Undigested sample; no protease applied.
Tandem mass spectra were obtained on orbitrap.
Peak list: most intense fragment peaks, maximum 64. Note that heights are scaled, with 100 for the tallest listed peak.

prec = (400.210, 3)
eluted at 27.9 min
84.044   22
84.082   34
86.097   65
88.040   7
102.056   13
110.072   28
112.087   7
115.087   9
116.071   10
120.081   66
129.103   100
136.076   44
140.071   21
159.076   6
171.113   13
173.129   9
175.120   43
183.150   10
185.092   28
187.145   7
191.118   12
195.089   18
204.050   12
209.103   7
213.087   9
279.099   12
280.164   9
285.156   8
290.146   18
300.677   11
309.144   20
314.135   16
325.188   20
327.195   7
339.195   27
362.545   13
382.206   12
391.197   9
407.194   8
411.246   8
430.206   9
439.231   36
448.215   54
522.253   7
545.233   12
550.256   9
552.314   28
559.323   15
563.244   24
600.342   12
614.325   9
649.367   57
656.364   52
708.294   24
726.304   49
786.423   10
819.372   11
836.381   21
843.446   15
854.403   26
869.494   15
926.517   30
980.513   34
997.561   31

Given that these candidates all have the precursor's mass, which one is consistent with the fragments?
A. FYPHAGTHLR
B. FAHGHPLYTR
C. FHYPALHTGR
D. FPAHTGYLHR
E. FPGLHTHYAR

B - FAHGHPLYTR. Looking at matched b and y ions, we get 1 for A, 9 for B, 1 for C, 1 for D and 1 for E.

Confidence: firm
Assigned peaks: 175.12 (y1), 439.23 (y3), 552.31 (y4), 649.37 (y5), 325.19 (y5(2+)), 786.42 (y6), 843.45 (y7), 980.51 (y8), 550.26 (b5), 191.12 (a2), 86.10 (immonium L/I), 110.07 (immonium H), 112.09 (immonium R-NH3), 120.08 (immonium F), 136.08 (immonium Y)